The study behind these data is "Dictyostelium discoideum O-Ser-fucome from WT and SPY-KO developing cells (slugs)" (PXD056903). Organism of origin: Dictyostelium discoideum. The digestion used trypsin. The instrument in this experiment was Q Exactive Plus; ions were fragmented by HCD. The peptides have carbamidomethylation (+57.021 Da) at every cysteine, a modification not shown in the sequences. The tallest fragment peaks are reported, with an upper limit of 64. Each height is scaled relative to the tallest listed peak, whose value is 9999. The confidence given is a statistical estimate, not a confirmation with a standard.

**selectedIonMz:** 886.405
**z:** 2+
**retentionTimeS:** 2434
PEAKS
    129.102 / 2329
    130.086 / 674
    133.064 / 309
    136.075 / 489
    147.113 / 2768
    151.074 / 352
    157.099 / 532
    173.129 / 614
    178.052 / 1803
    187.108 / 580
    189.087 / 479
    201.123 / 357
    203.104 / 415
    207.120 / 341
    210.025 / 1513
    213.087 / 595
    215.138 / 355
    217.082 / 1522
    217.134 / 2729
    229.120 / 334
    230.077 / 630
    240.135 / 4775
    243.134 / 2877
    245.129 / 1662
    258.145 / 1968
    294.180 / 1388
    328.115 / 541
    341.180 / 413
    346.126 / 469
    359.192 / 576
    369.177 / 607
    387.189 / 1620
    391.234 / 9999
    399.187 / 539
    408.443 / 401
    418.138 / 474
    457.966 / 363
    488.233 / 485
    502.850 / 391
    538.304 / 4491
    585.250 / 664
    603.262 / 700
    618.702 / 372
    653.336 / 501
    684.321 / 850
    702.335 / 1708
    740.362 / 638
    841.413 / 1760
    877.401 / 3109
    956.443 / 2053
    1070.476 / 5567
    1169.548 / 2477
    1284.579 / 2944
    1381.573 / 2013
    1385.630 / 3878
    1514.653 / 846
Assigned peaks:
- 391.23: y3
- 1070.48: y9
- 240.14: b3-H2O
- 538.30: y4
- 1385.63: y12
- 877.40: p-H2O^2+
- 1284.58: y11
- 243.13: int. LE
- 147.11: y1
- 217.13: int. FP-CO
- 1169.55: y10
- 129.10: y1-H2O
- 956.44: y8
- 1381.57: b13
- 258.15: b3
- 841.41: y7
- 702.34: b7
- 245.13: int. FP
- 387.19: b4
- 217.08: int. TD
- 294.18: y2
- 684.32: b7-H2O
- 1514.65: y13
- 603.26: b6
- 130.09: y1-NH3
- 585.25: b6-H2O
- 740.36: y6
- 230.08: int. ND
- 173.13: int. SL-CO
- 369.18: b4-H2O
- 359.19: a4
- 328.12: int. ETD-H2O
- 653.34: y5
- 488.23: b5
- 189.09: int. TS
- 346.13: int. ETD
- 201.12: int. SL
- 215.14: int. LE-CO
Matches:
1) GSLETDVNDTSDFPFK, firm
PTMs: none | Intensity explained: 88% | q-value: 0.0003 | Protein: FHA domain-containing protein (DDB_G0280119, Q54VV1) | Organism: Dictyostelium discoideum